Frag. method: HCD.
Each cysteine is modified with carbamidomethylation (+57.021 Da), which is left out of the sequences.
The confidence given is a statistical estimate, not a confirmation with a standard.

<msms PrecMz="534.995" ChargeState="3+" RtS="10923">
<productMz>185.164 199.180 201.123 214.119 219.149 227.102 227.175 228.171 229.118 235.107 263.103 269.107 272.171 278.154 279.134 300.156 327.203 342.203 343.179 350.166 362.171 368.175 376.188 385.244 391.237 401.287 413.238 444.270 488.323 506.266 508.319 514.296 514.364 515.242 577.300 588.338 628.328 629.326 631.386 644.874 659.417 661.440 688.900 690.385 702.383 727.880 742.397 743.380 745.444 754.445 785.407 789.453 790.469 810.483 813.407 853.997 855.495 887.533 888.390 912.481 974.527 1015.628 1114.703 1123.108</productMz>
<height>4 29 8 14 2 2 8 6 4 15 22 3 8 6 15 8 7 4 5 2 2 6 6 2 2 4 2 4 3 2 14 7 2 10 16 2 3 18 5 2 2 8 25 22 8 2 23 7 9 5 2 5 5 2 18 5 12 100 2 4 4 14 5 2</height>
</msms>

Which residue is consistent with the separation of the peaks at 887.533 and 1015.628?
For a gap of 128.095, the match is lysine (K), with residue mass 128.095.

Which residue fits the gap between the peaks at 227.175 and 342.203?
Taking the difference yields 115.028, in agreement with aspartate (D), residue mass 115.027.

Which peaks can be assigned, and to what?
887.533 y7, 199.180 a2, 688.900 y11 2+, 263.103 internal DF, 235.107 internal DF-CO, 508.319 y8 2+, 1015.628 y8, 745.444 y12 2+, 661.440 y5, 227.175 b2, 201.123 internal LD-CO, 376.188 internal LDF, 228.171 internal VK, 631.386 y10 2+, 1114.703 y9, 229.118 internal LD, 444.270 y7 2+, 342.203 b3, 401.287 y3, 362.171 internal DFV, 227.102 internal PE, 588.338 b5

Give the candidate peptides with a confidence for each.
{"LLDFVKPEFLLLR": 0.99}

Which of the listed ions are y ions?
y3, y5, y7, y8, y9, y10, y11 and y12.

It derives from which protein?
Anaphase-promoting complex subunit 1 (ANAPC1, Q9H1A4), residues 1395 to 1407.

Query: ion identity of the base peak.
That's y7 at m/z 887.533, in other words the last 7 residues (PEFLLLR), charge 1+.